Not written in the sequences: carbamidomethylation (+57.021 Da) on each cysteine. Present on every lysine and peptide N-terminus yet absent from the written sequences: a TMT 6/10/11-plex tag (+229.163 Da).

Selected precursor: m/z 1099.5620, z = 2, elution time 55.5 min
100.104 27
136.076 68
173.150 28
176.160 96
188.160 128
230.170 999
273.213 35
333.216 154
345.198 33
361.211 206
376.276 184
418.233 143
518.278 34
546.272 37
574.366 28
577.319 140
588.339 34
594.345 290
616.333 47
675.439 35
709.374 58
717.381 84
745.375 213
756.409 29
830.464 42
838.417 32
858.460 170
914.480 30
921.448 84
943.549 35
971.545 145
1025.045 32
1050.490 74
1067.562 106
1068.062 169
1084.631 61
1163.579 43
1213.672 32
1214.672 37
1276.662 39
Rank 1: MGPTELLIEM[Oxidation]EDW[Dioxidation]K (fairly confident)
PTMs: oxidation on M10 and dioxidation on W13
Chemical formula: C91[13C]8H158N18[15N]2O31S2
Mass error: +1.9 ppm
Explained intensity: 85%
Bond coverage: 12 of 13
Protein's organism: Mus musculus
Peak identities:
100.104 27 none
136.076 68 none
173.150 28 none
176.160 96 none
188.160 128 none
230.170 999 intact tag
273.213 35 none
333.216 154 a1+
345.198 33 none
361.211 206 b1+
376.276 184 y1+
418.233 143 b2+
518.278 34 none
546.272 37 none
574.366 28 none
577.319 140 y2-NH3+
588.339 34 a4+
594.345 290 y2+
616.333 47 b4+
675.439 35 none
709.374 58 y3+
717.381 84 a5+
745.375 213 b5+
756.409 29 none
830.464 42 a6+
838.417 32 y4+
858.460 170 b6+
914.480 30 none
921.448 84 y5-CH4SO+
943.549 35 a7+
971.545 145 b7+
1025.045 32 none
1050.490 74 y6-CH4SO+
1067.562 106 precursor-CH4SO++
1068.062 169 precursor-CH4SO++ isotope
1084.631 61 b8+
1163.579 43 y7-CH4SO+
1213.672 32 b9+
1214.672 37 b9+ isotope
1276.662 39 y8-CH4SO+

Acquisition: This sample is of Mus musculus origin. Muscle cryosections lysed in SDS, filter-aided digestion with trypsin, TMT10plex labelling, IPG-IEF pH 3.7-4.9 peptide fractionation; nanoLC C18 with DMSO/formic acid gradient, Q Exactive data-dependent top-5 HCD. The sample: strain: C57BL/6 background; material: tibialis anterior muscle; health: mixed: healthy and Duchenne muscular dystrophy models; multiplexed genotypes: wild type, mdx, mdx52 (3 mice each); fraction: IEF fraction 23. Digestion enzyme: trypsin. Peptides were fragmented with HCD and the spectra were recorded on Q Exactive.